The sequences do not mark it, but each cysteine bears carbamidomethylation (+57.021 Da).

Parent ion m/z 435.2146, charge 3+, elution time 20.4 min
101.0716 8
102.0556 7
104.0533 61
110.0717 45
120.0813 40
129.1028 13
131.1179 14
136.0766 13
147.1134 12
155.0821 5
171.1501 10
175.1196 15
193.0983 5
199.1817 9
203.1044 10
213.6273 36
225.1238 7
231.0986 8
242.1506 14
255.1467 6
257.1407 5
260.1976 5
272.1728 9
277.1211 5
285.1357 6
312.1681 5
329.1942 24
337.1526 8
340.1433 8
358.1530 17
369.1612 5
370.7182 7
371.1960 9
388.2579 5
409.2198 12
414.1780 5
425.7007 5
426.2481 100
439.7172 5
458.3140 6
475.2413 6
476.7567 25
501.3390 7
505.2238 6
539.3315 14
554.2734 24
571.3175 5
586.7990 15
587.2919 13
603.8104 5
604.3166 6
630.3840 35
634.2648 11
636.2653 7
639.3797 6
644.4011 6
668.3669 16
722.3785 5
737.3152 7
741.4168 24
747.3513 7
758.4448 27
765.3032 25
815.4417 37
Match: MGYHFELPGPR - 99%
Modifications: none | Theoretical neutral mass: 1302.6179 Da | Error: +3.1 ppm | Bonds covered: 9 of 10 | Protein's organism: Mus musculus
Peaks accounted for: 102.0556 is imm E | 104.0533 is imm M | 110.0717 is imm H | 120.0813 is imm F | 136.0766 is imm Y | 155.0821 is PG internal | 175.1196 is y1 | 213.6273 is y4++ | 255.1467 is y2-NH3 | 257.1407 is HF-CO internal | 272.1728 is y2 | 277.1211 is FE internal | 285.1357 is HF internal | 312.1681 is y3-NH3 | 329.1942 is y3 | 358.1530 is GYH internal | 409.2198 is y4-NH3 | 414.1780 is HFE internal | 426.2481 is y4 | 476.7567 is y8++ | 505.2238 is GYHF internal | 539.3315 is y5 | 586.7990 is y10++ | 636.2653 is b5 | 668.3669 is y6 | 737.3152 is a6 | 765.3032 is b6 | 815.4417 is y7

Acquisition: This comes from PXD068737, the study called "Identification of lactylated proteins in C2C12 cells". Sample source (organism): Mus musculus. Sample conditions: strain: C2C12; material: cells; treatment: lactate; dose: 50 mM; extract: anti-lactyl-lysine immunoprecipitation. The proteins were cleaved with trypsin. The measurements used Orbitrap Exploris 480 as the mass spectrometer and HCD for fragmentation.